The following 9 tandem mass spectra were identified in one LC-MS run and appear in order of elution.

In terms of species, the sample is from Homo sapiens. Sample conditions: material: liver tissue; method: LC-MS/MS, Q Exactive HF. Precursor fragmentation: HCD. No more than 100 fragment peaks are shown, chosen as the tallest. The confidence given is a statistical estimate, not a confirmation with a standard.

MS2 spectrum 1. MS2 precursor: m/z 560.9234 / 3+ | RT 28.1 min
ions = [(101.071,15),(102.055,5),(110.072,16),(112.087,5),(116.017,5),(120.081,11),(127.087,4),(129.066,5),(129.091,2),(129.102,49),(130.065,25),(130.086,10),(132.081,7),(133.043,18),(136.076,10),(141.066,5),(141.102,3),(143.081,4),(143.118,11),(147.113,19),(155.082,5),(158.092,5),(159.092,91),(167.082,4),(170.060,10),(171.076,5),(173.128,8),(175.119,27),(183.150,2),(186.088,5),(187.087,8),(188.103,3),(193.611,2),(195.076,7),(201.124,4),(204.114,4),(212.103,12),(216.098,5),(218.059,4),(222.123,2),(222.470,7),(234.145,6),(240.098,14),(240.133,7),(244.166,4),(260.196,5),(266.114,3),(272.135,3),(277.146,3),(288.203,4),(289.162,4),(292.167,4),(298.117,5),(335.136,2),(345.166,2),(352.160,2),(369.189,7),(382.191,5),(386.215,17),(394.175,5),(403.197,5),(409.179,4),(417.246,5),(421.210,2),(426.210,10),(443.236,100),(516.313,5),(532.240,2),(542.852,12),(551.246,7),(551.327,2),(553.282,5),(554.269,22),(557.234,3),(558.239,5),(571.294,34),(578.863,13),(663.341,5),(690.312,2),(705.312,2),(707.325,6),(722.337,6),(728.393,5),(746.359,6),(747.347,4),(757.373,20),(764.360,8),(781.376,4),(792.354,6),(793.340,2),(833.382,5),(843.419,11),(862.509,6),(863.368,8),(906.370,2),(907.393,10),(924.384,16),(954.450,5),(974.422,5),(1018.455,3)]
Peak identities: 443.236 -> y4, 159.092 -> imm W, 571.294 -> y5, 175.119 -> y1, 554.269 -> y5-NH3, 757.373 -> y6, 133.043 -> imm C(cam), 386.215 -> y3, 924.384 -> b8, 101.071 -> imm Q, 212.103 -> int. PN, 136.076 -> imm Y, 426.210 -> y4-NH3, 764.360 -> b7, 369.189 -> y3-NH3, 746.359 -> b7-H2O, 707.325 -> b6, 216.098 -> int. GTG, 102.055 -> imm E, 158.092 -> y1-NH3, 558.239 -> y10-NH3++, 974.422 -> y8, 112.087 -> imm R-NH3, 403.197 -> b3-H2O, 155.082 -> int. GP, 186.088 -> int. QG, 218.059 -> int. GC[Carbamidomethyl], 289.162 -> y2, 127.087 -> int. GP-CO, 292.167 -> b2, 272.135 -> y2-NH3, 421.210 -> b3, 193.611 -> y3++, 906.370 -> b8-H2O, 345.166 -> b6-H2O++, 690.312 -> b6-NH3, 222.123 -> y4++, 532.240 -> b4-NH3
Top candidate: KYEQGTGC[Carbamidomethyl]WQGPNR, 99%

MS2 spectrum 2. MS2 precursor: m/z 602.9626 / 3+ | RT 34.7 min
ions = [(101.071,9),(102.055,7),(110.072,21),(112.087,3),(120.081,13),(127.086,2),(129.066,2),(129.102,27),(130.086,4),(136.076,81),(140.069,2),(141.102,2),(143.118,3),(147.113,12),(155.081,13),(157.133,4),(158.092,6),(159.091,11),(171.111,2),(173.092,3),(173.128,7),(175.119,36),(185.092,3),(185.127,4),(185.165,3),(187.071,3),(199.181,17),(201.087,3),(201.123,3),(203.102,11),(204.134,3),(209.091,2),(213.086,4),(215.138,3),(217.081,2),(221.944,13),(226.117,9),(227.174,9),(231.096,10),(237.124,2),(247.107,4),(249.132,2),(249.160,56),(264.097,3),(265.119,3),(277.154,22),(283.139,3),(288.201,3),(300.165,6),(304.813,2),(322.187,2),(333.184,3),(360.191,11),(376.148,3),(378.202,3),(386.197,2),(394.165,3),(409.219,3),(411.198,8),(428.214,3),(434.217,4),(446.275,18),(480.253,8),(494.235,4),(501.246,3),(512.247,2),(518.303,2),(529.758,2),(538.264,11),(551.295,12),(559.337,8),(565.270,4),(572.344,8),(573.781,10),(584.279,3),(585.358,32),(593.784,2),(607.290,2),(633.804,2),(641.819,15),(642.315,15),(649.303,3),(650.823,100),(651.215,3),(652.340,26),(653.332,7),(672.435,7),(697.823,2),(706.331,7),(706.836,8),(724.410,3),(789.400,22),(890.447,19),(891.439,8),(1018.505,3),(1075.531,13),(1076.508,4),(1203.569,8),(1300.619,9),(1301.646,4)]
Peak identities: 650.823 -> y13++, 136.076 -> imm Y, 249.160 -> a2, 175.119 -> y1, 652.340 -> y6, 277.154 -> b2, 789.400 -> y7, 110.072 -> imm H, 890.447 -> y8, 642.315 -> y13-NH3++, 641.819 -> y13-H2O++, 120.081 -> imm F, 1075.531 -> y10, 155.081 -> int. PG, 551.295 -> y5, 360.191 -> b3-H2O, 538.264 -> y10++, 203.102 -> int. TE-CO, 231.096 -> int. TE, 573.781 -> y11++, 226.117 -> int. PGA, 101.071 -> imm Q, 480.253 -> y4, 411.198 -> int. THTA, 706.836 -> y14-NH3++, 102.055 -> imm E, 706.331 -> y14-H2O++, 158.092 -> y1-NH3, 213.086 -> int. TE-H2O, 247.107 -> int. YT-H2O, 565.270 -> y11-NH3++, 378.202 -> b3, 409.219 -> y3, 112.087 -> imm R-NH3, 173.092 -> int. TA, 283.139 -> int. PGAG, 501.246 -> y9-NH3++, 1018.505 -> y9, 265.119 -> int. YT, 529.758 -> y10-NH3++, 512.247 -> int. PGAGQT, 129.066 -> int. GA, 593.784 -> y12-NH3++, 127.086 -> int. PG-CO, 237.124 -> int. YT-CO, 322.187 -> y2, 386.197 -> y7-H2O++
Top candidate: LYTEPGAGQTHTAASFR, 99%

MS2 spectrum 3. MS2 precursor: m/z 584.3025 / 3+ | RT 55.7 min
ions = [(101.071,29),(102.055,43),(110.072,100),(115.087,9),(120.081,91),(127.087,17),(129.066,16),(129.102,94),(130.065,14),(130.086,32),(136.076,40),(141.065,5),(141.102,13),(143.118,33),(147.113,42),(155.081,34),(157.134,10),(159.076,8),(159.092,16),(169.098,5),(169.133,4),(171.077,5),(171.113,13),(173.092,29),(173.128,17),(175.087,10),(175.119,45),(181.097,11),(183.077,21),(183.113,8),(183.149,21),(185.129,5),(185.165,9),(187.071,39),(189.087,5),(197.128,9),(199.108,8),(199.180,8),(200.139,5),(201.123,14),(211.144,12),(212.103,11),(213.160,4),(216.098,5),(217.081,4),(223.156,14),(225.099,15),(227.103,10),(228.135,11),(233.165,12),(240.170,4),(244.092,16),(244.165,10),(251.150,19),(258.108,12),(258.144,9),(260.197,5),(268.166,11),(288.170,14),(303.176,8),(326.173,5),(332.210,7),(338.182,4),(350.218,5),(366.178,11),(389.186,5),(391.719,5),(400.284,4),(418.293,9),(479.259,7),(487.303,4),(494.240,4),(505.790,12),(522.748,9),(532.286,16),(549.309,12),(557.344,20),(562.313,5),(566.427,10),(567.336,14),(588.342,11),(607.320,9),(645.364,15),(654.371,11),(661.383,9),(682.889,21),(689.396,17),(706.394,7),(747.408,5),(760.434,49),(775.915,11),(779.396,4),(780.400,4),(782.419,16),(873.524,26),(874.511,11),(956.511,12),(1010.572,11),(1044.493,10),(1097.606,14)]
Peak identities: 110.072 -> imm H, 760.434 -> y7, 175.119 -> y1, 102.055 -> a1, 173.092 -> a2, 101.071 -> imm Q, 873.524 -> y8, 682.889 -> y13++, 183.077 -> b2-H2O, 689.396 -> y6, 244.092 -> int. GEG, 645.364 -> y12-H2O++, 1097.606 -> y10, 258.108 -> b3, 505.790 -> y9++, 549.309 -> y10++, 654.371 -> y12++, 1010.572 -> y9, 775.915 -> y15++, 588.342 -> y5, 268.166 -> int. GPI, 1044.493 -> b11-H2O, 303.176 -> y2, 747.408 -> y14++, 338.182 -> int. ISH, 780.400 -> b16-NH3++, 487.303 -> y4
Top candidate: EAGEGPISHLATTALQR, 90%

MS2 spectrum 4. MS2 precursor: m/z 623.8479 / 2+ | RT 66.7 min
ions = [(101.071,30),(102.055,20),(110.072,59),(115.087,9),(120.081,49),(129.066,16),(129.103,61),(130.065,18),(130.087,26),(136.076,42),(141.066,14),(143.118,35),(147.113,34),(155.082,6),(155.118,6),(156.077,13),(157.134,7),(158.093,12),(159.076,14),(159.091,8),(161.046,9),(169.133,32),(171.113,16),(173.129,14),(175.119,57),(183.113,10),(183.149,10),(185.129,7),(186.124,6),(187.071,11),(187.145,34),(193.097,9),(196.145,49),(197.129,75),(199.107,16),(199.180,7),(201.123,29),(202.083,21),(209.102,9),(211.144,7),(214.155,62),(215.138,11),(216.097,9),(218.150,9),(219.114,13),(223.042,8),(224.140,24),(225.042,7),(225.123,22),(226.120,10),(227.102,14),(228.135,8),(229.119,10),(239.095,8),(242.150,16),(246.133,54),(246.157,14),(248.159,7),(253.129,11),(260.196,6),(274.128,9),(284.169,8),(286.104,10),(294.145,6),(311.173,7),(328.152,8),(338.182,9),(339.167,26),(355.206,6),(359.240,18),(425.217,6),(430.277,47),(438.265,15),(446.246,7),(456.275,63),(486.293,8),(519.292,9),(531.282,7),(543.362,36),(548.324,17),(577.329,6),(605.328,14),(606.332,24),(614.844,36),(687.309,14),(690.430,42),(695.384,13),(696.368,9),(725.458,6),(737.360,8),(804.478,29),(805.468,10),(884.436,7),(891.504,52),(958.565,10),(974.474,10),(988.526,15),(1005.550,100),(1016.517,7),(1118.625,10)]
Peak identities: 1005.550 -> y9, 214.155 -> a2, 175.119 -> y1, 891.504 -> y8, 120.081 -> imm F, 430.277 -> y4, 690.430 -> y6, 543.362 -> y5, 614.844 -> prec-H2O++, 101.071 -> a1, 804.478 -> y7, 339.167 -> b3-NH3, 224.140 -> b2-H2O, 225.123 -> b2-NH3, 359.240 -> y3, 242.150 -> b2, 988.526 -> y9-NH3, 687.309 -> b6-NH3, 246.157 -> y2, 158.093 -> y1-NH3, 1118.625 -> y10, 338.182 -> b3-H2O, 425.217 -> b4-H2O
Top candidate: QLNSNFLALAR, 99%

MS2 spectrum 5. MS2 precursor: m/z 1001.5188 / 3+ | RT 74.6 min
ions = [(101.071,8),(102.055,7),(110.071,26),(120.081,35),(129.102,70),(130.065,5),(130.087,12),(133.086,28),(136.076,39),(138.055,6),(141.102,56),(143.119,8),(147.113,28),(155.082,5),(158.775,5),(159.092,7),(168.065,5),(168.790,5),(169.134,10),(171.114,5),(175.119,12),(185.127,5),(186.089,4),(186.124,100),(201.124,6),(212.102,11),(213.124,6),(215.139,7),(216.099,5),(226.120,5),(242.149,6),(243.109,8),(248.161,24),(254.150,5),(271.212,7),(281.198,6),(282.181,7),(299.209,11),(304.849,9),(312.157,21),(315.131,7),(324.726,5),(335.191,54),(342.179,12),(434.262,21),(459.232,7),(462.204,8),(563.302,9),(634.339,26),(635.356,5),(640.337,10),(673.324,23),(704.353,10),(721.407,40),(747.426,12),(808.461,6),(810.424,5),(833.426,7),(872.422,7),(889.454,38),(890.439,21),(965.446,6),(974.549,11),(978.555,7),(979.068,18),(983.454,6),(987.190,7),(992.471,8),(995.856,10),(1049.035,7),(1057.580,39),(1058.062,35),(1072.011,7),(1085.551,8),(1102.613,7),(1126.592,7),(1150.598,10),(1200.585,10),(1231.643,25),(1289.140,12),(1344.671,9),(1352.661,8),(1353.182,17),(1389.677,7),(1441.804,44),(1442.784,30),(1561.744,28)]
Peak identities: 186.124 -> b2, 129.102 -> y1-H2O, 141.102 -> b3-H2O++, 335.191 -> y3, 1441.804 -> y13, 721.407 -> y13++, 1057.580 -> y19++, 889.454 -> b8, 120.081 -> imm F, 147.113 -> y1, 1561.744 -> b14, 634.339 -> y6, 248.161 -> y2, 673.324 -> int. PVDFVD, 434.262 -> y4, 312.157 -> int. PVD, 747.426 -> y7, 130.087 -> y1-NH3, 212.102 -> int. PN, 299.209 -> b3, 974.549 -> y9, 1200.585 -> b11, 704.353 -> b6, 995.856 -> prec-NH3+++, 563.302 -> y5, 1352.661 -> y24++, 243.109 -> int. QN, 1085.551 -> b10, 101.071 -> imm Q, 1102.613 -> y10, 315.131 -> int. EGQ, 872.422 -> b8-NH3, 1049.035 -> y19-NH3++, 159.092 -> y3-H2O++, 271.212 -> a3, 1072.011 -> b19++, 102.055 -> imm E, 282.181 -> b3-NH3, 281.198 -> b3-H2O, 185.127 -> int. IA, 226.120 -> int. QP, 186.089 -> int. GQ
Top candidate: GKIEFEGQPVDFVDPNKQNLIAEVSTK, 99%

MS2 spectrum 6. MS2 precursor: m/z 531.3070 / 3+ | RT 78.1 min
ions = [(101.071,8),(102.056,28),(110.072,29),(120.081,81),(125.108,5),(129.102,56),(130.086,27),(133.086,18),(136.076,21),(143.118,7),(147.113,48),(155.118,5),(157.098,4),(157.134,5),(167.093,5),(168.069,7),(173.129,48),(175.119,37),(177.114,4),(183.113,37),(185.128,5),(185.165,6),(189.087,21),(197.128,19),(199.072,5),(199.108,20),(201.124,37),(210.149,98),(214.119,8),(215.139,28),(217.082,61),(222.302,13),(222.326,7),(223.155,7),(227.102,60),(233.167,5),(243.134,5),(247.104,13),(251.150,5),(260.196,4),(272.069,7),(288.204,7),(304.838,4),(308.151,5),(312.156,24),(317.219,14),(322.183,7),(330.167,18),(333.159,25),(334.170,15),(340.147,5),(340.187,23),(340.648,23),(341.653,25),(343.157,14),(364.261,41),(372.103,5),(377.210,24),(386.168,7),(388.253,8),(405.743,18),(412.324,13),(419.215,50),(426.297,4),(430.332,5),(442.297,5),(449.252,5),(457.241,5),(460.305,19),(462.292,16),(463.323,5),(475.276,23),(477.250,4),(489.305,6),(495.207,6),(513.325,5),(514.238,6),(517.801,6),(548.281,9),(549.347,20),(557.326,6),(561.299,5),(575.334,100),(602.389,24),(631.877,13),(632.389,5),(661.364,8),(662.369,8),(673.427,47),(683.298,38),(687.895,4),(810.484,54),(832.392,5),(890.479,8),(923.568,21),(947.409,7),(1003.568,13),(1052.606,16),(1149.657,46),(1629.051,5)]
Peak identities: 575.334 -> y11++, 129.102 -> y1-H2O, 810.484 -> y8, 147.113 -> y1, 173.129 -> a2, 673.427 -> y7, 1149.657 -> y11, 183.113 -> b2-H2O, 201.124 -> b2, 110.072 -> imm H, 102.056 -> imm E, 130.086 -> y1-NH3, 602.389 -> y6, 312.156 -> b3-H2O, 340.187 -> int. ELP, 923.568 -> y9, 330.167 -> b3, 405.743 -> y8++, 1052.606 -> y10, 462.292 -> y9++, 317.219 -> y3, 631.877 -> y12++, 548.281 -> int. PELHA, 661.364 -> int. PELHAL, 388.253 -> y4, 489.305 -> y5, 517.801 -> y10-H2O++, 260.196 -> y2, 477.250 -> int. PELH, 687.895 -> y13-NH3++
Top candidate: LSELPELHALTAGLK, 99%

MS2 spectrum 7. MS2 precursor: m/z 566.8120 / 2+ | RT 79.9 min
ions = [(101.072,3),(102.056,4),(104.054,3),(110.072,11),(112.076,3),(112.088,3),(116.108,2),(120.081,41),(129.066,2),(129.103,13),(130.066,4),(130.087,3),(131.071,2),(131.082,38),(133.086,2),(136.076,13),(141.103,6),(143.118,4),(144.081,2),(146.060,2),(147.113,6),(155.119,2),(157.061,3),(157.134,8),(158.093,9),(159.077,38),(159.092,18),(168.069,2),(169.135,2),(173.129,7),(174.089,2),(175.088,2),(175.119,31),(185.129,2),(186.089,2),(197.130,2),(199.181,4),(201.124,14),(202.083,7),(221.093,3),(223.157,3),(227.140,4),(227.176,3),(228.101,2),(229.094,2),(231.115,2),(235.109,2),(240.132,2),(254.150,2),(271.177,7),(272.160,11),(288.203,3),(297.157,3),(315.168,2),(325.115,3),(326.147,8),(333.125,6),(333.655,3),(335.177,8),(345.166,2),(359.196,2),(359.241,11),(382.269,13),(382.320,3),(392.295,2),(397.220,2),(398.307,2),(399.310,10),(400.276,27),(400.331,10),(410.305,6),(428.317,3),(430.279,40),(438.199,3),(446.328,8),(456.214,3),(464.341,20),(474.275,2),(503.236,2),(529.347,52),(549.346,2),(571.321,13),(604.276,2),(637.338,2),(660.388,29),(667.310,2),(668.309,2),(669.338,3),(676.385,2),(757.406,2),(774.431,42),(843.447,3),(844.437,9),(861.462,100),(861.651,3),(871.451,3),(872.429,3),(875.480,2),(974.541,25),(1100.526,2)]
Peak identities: 861.462 -> y8, 529.347 -> y5, 774.431 -> y7, 430.279 -> y4, 131.082 -> a2, 159.077 -> b2, 175.119 -> y1, 660.388 -> y6, 974.541 -> y9, 201.124 -> int. LS, 272.160 -> b3, 359.241 -> y3, 844.437 -> y8-NH3, 158.093 -> y1-NH3, 157.134 -> int. AL-CO, 202.083 -> int. SN, 271.177 -> y2-NH3, 173.129 -> int. LS-CO, 333.125 -> int. SNM, 843.447 -> y8-H2O, 288.203 -> y2, 456.214 -> b5-NH3, 104.054 -> imm M, 112.088 -> imm R-NH3, 297.157 -> int. LSN-H2O, 757.406 -> y7-NH3, 185.129 -> int. AL, 604.276 -> b6, 315.168 -> int. LSN, 231.115 -> int. MV, 254.150 -> b3-H2O, 359.196 -> b4, 174.089 -> int. SN-CO
Top candidate: SALSNMVAALR, 99%

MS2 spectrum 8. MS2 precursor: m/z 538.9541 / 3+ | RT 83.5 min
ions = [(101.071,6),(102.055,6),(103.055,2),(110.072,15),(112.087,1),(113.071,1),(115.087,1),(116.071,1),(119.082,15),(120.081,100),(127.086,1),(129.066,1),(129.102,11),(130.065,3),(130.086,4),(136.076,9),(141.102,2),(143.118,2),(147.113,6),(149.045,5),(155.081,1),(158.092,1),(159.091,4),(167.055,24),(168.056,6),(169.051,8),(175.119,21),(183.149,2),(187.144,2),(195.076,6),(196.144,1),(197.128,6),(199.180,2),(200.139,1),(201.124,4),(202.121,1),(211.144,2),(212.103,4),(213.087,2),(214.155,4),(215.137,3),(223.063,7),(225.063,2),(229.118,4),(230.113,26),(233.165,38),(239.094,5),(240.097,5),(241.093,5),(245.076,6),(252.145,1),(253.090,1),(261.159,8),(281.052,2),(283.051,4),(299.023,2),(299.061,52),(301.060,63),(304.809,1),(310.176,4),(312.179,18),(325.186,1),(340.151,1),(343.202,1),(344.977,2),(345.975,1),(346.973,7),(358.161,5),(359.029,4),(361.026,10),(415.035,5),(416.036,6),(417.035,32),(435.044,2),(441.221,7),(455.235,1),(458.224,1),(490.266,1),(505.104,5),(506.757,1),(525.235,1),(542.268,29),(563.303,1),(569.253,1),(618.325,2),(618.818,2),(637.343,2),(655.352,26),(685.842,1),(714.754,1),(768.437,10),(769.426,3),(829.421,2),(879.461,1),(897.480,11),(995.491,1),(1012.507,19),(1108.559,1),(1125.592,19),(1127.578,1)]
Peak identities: 120.081 -> imm F, 233.165 -> a2, 542.268 -> y4, 230.113 -> int. TQ, 655.352 -> y5, 175.119 -> y1, 1125.592 -> y9, 1012.507 -> y8, 312.179 -> y2, 110.072 -> imm H, 897.480 -> y7, 768.437 -> y6, 261.159 -> b2, 441.221 -> y3, 197.128 -> int. LT-H2O, 101.071 -> imm Q, 245.076 -> int. DE, 102.055 -> imm E, 358.161 -> int. LDE, 229.118 -> int. LD, 201.124 -> int. LD-CO, 212.103 -> int. TQ-H2O, 215.137 -> int. LT, 187.144 -> int. LT-CO, 618.325 -> y10-H2O++, 618.818 -> y10-NH3++, 637.343 -> y5-H2O, 458.224 -> int. TQLD, 490.266 -> b4, 340.151 -> int. LDE-H2O, 1108.559 -> y9-NH3, 202.121 -> int. TQ-CO, 158.092 -> y1-NH3, 563.303 -> y9++, 506.757 -> y8++, 112.087 -> imm R-NH3
Top candidate: FLTQLDELLTEHR, 99%

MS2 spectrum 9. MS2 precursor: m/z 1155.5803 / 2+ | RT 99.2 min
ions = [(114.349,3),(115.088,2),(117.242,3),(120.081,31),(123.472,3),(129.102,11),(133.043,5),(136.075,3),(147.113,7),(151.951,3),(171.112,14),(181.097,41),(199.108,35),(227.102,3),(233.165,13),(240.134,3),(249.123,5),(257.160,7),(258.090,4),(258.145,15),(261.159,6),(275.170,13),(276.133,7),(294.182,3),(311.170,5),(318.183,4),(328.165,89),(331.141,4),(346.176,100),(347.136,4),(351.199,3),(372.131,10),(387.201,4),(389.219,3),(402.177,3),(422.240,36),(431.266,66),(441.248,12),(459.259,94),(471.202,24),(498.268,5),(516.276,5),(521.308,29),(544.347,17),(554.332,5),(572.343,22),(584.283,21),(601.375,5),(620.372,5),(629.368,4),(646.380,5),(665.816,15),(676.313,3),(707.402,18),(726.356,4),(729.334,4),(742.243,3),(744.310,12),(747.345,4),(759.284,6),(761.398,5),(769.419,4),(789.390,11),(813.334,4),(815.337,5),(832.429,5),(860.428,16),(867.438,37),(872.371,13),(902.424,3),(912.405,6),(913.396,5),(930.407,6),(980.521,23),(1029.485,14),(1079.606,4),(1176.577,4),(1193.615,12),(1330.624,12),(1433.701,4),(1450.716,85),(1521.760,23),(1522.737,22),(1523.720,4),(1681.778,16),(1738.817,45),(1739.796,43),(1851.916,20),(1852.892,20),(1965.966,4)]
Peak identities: 346.176 -> b3, 459.259 -> b4, 328.165 -> b3-H2O, 1450.716 -> y12, 431.266 -> a4, 1738.817 -> y15, 181.097 -> b2-H2O, 867.438 -> y7, 422.240 -> y3, 199.108 -> b2, 120.081 -> imm F, 521.308 -> y4, 471.202 -> int. PC[Carbamidomethyl]NV, 1521.760 -> y13, 980.521 -> y8, 572.343 -> b5, 584.283 -> int. PC[Carbamidomethyl]NVI, 1851.916 -> y16, 707.402 -> y6, 544.347 -> a5, 860.428 -> b8, 1681.778 -> y14, 258.145 -> y2-NH3, 171.112 -> a2, 233.165 -> int. FI-CO, 275.170 -> y2, 1193.615 -> y10, 441.248 -> b4-H2O, 1330.624 -> b12, 789.390 -> b7, 129.102 -> y1-H2O, 372.131 -> int. PC[Carbamidomethyl]N, 257.160 -> y2-H2O, 147.113 -> y1, 276.133 -> int. FQ, 261.159 -> int. FI, 761.398 -> a7, 133.043 -> imm C(cam), 554.332 -> b5-H2O, 249.123 -> int. TF, 620.372 -> y5, 629.368 -> b6, 331.141 -> int. LGC[Carbamidomethyl], 258.090 -> int. PC[Carbamidomethyl], 318.183 -> a3, 1433.701 -> y12-NH3, 347.136 -> int. C[Carbamidomethyl]SV, 1079.606 -> y9, 402.177 -> int. LGC[Carbamidomethyl]A
Top candidate: PTFILGC[Carbamidomethyl]APC[Carbamidomethyl]NVIC[Carbamidomethyl]SVVFQK, 99%